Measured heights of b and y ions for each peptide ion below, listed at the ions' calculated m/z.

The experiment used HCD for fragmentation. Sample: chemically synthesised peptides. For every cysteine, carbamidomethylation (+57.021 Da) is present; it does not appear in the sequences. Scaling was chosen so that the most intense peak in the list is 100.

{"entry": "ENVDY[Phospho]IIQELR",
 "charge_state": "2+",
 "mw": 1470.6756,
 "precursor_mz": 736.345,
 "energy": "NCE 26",
 "mz_array": [175.119, 244.093, 288.203, 343.161, 417.246, 458.188, 545.304, 565.268, 614.802, 658.388, 671.824, 701.218, 771.472, 814.302, 927.386, 1014.502, 1129.529, 1184.487, 1228.597],
 "intensity_array": [18, 47, 23, 11, 45, 3, 89, 16, 33, 87, 6, 14, 65, 16, 8, 35, 100, 3, 28],
 "ann": ["y1", "b2", "y2", "b3", "y3", "b4", "y4", "y8^2+", "y9^2+", "y5", "y10^2+", "b5", "y6", "b6", "b7", "y7", "y8", "b9", "y9"]}

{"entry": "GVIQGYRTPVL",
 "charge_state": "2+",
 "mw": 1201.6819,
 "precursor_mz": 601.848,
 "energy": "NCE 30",
 "mz_array": [132.102, 157.097, 270.181, 328.223, 387.716, 398.240, 429.271, 438.240, 467.261, 486.767, 523.803, 585.372, 748.435, 774.426, 805.457, 875.473, 933.515, 1046.599, 1071.595],
 "intensity_array": [10, 12, 19, 9, 6, 2, 4, 3, 10, 6, 9, 10, 17, 8, 100, 14, 59, 13, 6],
 "ann": ["y1", "b2", "b3", "y3", "b7^2+", "b4", "y4", "b8^2+", "y8^2+", "b9^2+", "y9^2+", "y5", "y6", "b7", "y7", "b8", "y8", "y9", "b10"]}

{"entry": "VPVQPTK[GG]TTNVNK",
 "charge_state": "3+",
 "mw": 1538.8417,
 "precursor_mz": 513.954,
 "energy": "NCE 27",
 "mz_array": [131.081, 147.113, 197.128, 261.156, 296.197, 360.224, 424.255, 432.751, 459.754, 474.267, 483.274, 558.804, 575.315, 622.356, 622.833, 672.367, 676.362, 720.894, 918.500, 1116.601],
 "intensity_array": [3, 20, 31, 34, 4, 12, 41, 9, 13, 25, 7, 73, 62, 13, 20, 16, 96, 100, 9, 33],
 "ann": ["y2^2+", "y1", "b2", "y2", "b3", "y3", "b4", "b7^2+", "y7^2+", "y4", "b8^2+", "y9^2+", "y5", "b6", "y10^2+", "y11^2+", "y6", "y12^2+", "y7", "y9"]}

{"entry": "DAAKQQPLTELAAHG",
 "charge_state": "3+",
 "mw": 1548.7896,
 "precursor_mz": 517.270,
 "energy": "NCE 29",
 "mz_array": [187.071, 213.098, 258.108, 284.135, 321.664, 349.677, 355.172, 370.190, 386.203, 426.732, 454.745, 468.257, 477.256, 514.262, 597.299, 642.321, 646.852, 698.347, 811.431, 852.457, 908.484],
 "intensity_array": [39, 36, 5, 12, 27, 6, 19, 32, 3, 4, 18, 33, 17, 8, 30, 100, 5, 96, 8, 6, 9],
 "ann": ["b2", "y2", "b3", "y3", "b6^2+", "y7^2+", "y4", "b7^2+", "b4", "b8^2+", "y9^2+", "y5", "b9^2+", "b5", "y6", "b6", "y12^2+", "y7", "y8", "b8", "y9"]}